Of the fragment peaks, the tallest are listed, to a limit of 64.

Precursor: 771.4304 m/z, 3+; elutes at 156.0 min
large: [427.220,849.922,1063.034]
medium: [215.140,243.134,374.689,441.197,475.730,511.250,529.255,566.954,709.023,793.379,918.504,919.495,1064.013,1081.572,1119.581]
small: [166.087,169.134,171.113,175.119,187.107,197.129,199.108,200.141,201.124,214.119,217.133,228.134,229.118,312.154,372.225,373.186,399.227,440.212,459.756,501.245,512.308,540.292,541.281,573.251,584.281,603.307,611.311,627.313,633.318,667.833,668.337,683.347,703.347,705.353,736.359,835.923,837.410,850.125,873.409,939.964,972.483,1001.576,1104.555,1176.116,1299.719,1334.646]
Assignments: 175.119 is y1 +R, 1299.719 is y11, 243.134 is b2 +LE, 312.154 is b3-H2O, 215.140 is a2
Likeliest peptide: LESLLSQLEGEIDILQVEKR
Estimated confidence: tentative, 60%
Alternative assignments: something else [tentative, 40%]
Observed mass: 2311.269 Da

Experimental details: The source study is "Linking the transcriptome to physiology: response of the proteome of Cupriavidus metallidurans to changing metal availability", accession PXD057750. The analysed material came from Cupriavidus metallidurans CH34. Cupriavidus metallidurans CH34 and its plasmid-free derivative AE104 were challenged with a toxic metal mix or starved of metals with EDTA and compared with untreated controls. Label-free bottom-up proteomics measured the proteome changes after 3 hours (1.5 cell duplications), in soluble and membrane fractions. Digestion of the proteins employed trypsin. Acquisition details: instrument Orbitrap Exploris 480, fragmentation HCD.